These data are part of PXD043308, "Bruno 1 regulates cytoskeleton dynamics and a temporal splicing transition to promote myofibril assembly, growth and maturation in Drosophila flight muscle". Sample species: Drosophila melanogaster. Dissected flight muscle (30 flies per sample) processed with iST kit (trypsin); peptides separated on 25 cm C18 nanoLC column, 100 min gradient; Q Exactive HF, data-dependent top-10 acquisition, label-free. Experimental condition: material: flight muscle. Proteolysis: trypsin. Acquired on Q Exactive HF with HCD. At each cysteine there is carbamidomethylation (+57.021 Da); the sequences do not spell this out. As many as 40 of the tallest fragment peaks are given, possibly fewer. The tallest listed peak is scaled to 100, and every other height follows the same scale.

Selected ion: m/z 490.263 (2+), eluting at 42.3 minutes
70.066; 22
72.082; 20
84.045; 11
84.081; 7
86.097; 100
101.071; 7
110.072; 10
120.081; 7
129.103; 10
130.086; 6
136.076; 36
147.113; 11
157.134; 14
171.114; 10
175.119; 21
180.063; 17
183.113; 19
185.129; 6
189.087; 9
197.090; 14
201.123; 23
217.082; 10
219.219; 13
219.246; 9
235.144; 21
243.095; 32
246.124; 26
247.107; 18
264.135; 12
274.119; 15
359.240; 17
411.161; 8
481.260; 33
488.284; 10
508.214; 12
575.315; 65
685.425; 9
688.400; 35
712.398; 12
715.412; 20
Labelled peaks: immonium L/I at 86.097; y5 at 575.315; immonium Y at 136.076; y6 at 688.400; prec-H2O++ at 481.260; int(IS) at 201.123; y1 at 175.119; int(IS-H2O) at 183.113; y3 at 359.240; b2-H2O at 274.119; int(AI-CO) at 157.134; a2 at 264.135; immonium E-H2O at 84.045; y4 at 488.284; int(SE) at 217.082; int(SE-CO) at 189.087; a1 at 101.071; int(AI) at 185.129
Sequence: QYISEAIR
Confidence in the match: high
Modified residues: none
Matched intensity: 59%
Bond coverage: 5 of 7
Residues the ladder does not order: Q1-Y2, A6-I7